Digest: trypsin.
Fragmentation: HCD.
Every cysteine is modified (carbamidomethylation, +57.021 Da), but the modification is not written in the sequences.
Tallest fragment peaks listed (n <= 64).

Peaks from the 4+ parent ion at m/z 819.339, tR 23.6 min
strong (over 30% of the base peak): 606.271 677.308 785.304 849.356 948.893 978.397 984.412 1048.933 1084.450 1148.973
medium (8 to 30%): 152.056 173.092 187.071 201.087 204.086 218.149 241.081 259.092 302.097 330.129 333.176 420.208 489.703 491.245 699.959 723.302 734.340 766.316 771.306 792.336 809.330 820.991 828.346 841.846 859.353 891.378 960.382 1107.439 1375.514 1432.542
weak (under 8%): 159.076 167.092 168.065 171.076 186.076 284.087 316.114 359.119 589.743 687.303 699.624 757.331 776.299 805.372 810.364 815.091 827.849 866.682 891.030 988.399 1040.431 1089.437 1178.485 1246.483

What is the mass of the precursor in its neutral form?
With 1.00728 as the proton mass, (m/z − 1.00728) × 4 = 3273.327 Da.

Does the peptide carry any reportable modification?
No, none.

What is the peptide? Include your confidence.
SRGEQEGDEEEEGHIVDAEAEEGDADASDAK [confident]

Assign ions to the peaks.
y2 = 218.149, y3 = 333.176, y3(2+) = 167.092, y4 = 420.208, y5 = 491.245, y6 = 606.271, y7 = 677.308, y8 = 792.336, y9 = 849.356, y10 = 978.397, y10(2+) = 489.703, y11 = 1107.439, y12 = 1178.485, y12(2+) = 589.743, b6 = 687.303, b8 = 859.353, b9 = 988.399, b11 = 1246.483, b12 = 1375.514, b13 = 1432.542, b14(2+) = 785.304, b15(2+) = 841.846, b16(2+) = 891.378, b17(2+) = 948.893, b18(2+) = 984.412, b19(2+) = 1048.933, b19(3+) = 699.624, b20(2+) = 1084.450, b20(3+) = 723.302, b21(2+) = 1148.973, b21(3+) = 766.316, b22(3+) = 809.330, b23(3+) = 828.346, b24(3+) = 866.682, y10-H2O = 960.382, y11-H2O = 1089.437, b14-H2O(2+) = 776.299, internal AS = 159.076, internal AE-CO = 173.092, internal GE = 187.071, internal AE = 201.087, internal EE-H2O = 241.081, internal EE = 259.092, internal EGD-H2O = 284.087, internal EGD = 302.097, internal EEG = 316.114, internal EAE = 330.129, internal GDAD = 359.119, b19(3+) 13C = 699.959

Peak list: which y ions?
y2, y3, y4, y5, y6, y7, y8, y9, y10, y11 and y12.

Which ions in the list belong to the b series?
b6, b8, b9, b11, b12, b13, b14, b15, b16, b17, b18, b19, b20, b21, b22, b23 and b24.

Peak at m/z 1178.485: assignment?
The signal at m/z 1178.485 is annotated y12: the last 12 residues (AEEGDADASDAK), charge 1+.

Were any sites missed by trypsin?
1 in total, after R2.